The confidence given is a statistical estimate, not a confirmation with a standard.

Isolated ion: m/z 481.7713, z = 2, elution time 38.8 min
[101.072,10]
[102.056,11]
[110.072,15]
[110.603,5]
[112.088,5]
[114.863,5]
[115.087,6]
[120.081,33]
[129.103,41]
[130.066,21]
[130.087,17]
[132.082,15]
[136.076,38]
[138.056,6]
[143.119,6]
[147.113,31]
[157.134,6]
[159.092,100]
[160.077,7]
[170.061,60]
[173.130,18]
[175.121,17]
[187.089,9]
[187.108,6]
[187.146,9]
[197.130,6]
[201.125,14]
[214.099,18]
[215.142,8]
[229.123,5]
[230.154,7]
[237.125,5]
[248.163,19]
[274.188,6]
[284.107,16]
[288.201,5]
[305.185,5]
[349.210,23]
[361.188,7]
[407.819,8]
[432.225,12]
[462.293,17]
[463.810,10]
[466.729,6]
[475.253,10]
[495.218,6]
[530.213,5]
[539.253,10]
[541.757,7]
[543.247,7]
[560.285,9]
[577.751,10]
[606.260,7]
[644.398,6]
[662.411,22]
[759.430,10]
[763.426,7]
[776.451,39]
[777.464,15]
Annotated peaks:
- 147.11: y1 +K
- 248.16: y2 +T
- 349.21: y3 +T
- 462.29: y4 +L
- 662.41: y6 +SL
- 776.45: y7 +N
- 129.10: y1-H2O
- 130.09: y1-NH3
- 230.15: y2-H2O
- 644.40: y6-H2O
- 759.43: y7-NH3
- 284.11: b2-NH3
- 159.09: imm. W
Best hit: WNSLLTTK
Reliability: very strong, 99%
Also possible: -
Molecular formula: C44H71N11O13
Precursor mass error: +4.9 ppm
Intensity explained: 40%
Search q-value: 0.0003
Protein match: Cysteine proteinase 1, mitochondrial (LAP3, Q01532)
Position in protein: 205-212
Species: Saccharomyces cerevisiae
Order taken from the database: S3-L4

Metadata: The sample comes from Saccharomyces cerevisiae. The study screens AMPylated (and phosphorylated) proteins in yeast mitochondria from wild-type cells and cells lacking the SelO-family AMPylase Fmp40. Percoll-purified mitochondria from both strains were analysed label-free, alongside Trx3-myc pull-downs from both backgrounds. A role for Atp16 serine 29 modification in ATP synthase coupling was then tested with point mutants. Recorded for this sample: material: mitochondria; genotype: fmp40 deletion; method: Orbitrap Exploris 480, DDA positive mode. The protein sample was treated with trypsin for digestion. Fragmentation: HCD.